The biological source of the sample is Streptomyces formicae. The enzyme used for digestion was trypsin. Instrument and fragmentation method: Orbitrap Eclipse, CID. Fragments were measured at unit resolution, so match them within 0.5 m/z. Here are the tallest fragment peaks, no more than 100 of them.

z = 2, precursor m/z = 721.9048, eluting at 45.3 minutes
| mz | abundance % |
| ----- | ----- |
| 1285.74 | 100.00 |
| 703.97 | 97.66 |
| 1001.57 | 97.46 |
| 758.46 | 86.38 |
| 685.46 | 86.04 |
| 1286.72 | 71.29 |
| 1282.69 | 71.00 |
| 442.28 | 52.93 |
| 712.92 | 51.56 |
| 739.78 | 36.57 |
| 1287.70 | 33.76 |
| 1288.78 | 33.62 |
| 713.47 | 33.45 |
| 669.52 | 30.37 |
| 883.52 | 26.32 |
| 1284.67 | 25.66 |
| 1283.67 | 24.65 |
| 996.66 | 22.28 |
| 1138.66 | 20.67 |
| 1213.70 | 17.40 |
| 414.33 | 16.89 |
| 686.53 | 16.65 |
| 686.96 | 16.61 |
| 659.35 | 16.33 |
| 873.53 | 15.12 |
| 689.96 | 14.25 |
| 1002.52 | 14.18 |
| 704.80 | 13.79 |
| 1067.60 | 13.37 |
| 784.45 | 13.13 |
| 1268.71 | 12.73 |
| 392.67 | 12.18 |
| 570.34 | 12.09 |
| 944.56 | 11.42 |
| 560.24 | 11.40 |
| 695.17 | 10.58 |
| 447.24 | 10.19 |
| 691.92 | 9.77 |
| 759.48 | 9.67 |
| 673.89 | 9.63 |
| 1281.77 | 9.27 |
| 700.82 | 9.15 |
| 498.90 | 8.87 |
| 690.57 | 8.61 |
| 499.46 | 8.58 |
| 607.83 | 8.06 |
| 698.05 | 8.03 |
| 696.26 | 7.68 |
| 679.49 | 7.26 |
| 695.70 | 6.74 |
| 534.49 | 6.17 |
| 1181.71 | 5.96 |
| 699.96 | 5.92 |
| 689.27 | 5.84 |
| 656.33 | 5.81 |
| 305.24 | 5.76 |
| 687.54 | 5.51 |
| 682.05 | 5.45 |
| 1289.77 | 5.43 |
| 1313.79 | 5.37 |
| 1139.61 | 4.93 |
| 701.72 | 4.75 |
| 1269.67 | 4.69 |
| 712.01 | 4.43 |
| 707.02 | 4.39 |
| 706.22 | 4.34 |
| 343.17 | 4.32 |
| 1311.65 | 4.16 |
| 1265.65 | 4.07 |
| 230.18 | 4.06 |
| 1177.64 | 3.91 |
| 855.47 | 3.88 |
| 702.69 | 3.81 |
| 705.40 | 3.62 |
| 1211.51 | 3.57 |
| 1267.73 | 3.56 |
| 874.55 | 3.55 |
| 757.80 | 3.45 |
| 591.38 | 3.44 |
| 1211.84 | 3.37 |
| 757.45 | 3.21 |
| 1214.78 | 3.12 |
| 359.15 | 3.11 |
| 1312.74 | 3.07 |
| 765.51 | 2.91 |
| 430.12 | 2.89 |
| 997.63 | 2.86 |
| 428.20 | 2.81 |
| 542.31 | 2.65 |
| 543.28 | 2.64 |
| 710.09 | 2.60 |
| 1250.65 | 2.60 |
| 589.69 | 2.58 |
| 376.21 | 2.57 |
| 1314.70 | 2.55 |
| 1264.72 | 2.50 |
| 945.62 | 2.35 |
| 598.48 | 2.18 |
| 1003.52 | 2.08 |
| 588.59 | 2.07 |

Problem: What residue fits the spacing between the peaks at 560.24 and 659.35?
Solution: A gap of 99.11 fits valine (V), residue mass 99.07.

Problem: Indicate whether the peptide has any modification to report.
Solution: Yes, the peptide is modified: a TMTpro tag on the N-terminus.

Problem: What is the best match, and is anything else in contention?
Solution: [TMTpro]-HGADVVLANSR
How sure: 99%

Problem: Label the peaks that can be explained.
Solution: {"376.21": "y3+ +NSR", "447.24": "y4+ +A", "560.24": "y5+ +L", "659.35": "y6+ +V", "758.46": "y7+ +V", "873.53": "y8+ +D", "944.56": "y9+ +A", "1001.57": "y10+ +G", "442.28": "b1+ +[TMTpro]-H", "499.46": "b2+ +G", "570.34": "b3+ +A", "685.46": "b4+ +D", "784.45": "b5+ +V", "883.52": "b6+ +V", "996.66": "b7+ +L", "498.90": "b7++", "1067.60": "b8+ +A", "1181.71": "b9+ +N", "1268.71": "b10+ +S", "359.15": "y3-NH3+", "1250.65": "b10-H2O+", "414.33": "a1+", "712.92": "p-H2O++", "686.53": "b4+ M+1", "759.48": "y7+ M+1", "874.55": "y8+ M+1", "945.62": "y9+ M+1", "997.63": "b7+ M+1", "1002.52": "y10+ M+1", "1269.67": "b10+ M+1"}

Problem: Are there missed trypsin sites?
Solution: It has none.

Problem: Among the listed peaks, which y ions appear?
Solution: y3, y4, y5, y6, y7, y8, y9 and y10.